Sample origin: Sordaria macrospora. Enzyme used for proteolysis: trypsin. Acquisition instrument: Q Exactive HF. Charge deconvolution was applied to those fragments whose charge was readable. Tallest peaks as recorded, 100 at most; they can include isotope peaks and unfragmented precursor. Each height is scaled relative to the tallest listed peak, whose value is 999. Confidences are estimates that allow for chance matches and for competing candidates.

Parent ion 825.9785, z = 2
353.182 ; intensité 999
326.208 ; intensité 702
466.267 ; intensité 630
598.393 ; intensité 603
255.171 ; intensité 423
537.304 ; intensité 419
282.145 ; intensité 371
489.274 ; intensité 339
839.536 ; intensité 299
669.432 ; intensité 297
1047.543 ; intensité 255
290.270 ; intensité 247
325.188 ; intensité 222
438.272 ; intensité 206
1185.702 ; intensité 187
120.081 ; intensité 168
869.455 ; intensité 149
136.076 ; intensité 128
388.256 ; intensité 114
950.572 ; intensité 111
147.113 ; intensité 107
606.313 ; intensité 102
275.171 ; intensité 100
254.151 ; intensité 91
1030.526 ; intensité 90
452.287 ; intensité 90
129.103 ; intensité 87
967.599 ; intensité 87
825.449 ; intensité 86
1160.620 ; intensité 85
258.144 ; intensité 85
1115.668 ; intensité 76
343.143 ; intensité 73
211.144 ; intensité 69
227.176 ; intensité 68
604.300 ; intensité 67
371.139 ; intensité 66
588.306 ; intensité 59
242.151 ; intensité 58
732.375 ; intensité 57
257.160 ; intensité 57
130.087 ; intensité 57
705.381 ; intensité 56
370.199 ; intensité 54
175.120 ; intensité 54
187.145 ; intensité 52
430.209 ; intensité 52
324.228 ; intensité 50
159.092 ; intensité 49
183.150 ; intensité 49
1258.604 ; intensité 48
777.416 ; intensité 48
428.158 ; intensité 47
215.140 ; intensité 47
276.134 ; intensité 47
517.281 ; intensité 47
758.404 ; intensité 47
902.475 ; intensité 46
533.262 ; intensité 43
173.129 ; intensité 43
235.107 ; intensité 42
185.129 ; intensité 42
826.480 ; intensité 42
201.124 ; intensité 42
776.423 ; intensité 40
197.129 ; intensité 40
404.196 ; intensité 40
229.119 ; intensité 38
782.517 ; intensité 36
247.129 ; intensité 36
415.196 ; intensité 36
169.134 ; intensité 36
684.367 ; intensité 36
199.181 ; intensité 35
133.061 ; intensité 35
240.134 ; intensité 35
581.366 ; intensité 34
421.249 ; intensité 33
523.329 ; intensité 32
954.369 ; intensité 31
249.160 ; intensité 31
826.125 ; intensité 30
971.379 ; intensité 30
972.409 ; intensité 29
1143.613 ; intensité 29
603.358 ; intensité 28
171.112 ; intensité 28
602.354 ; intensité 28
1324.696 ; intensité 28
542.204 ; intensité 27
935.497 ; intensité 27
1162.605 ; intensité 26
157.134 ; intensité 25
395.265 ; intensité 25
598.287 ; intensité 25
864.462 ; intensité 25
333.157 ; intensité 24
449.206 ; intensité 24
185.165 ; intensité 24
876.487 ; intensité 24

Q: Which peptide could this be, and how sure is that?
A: [Gln->pyro-Glu]-QGIALAFQGIAPLLQK (prob. 0.99)

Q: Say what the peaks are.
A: y1 +K at 147.113, y2 +Q at 275.171, y3 +L at 388.256, y5 +PL at 598.393, y6 +A at 669.432, y7 +I at 782.517, y8 +G at 839.536, y9 +Q at 967.599, y11 +AF at 1185.702, b3 +[Gln->pyro-Glu]-QGI at 282.145, b4 +A at 353.182, b5 +L at 466.267, b6 +A at 537.304, b7 +F at 684.367, b9 +QG at 869.455, y1-H2O at 129.103, y1-NH3 at 130.087, y2-H2O at 257.160, y2-NH3 at 258.144, y5-NH3 at 581.366, y9-NH3 at 950.572, a3 at 254.151, a4 at 325.188, a5 at 438.272, internal IA-CO at 157.134, internal GI at 171.112, internal PL-CO at 183.150, internal IA at 185.129, internal LL-CO at 199.181, internal PL at 211.144, internal LL at 227.176, internal LQ at 242.151, internal FQ at 276.134, internal PLL at 324.228, internal FQG at 333.157, internal IAPL at 395.265, internal AFQG at 404.196, internal PLLQ at 452.287, F immonium at 120.081

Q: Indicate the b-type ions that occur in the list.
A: b3, b4, b5, b6, b7 and b9.

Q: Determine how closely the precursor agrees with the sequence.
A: Calc. m/z 825.9825, error -4.9 ppm.

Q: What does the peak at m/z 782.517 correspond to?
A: Ion: y7. m/z: 782.517. Corresponds to the last 7 residues (IAPLLQK), charge 1+.

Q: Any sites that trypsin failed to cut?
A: No site was missed.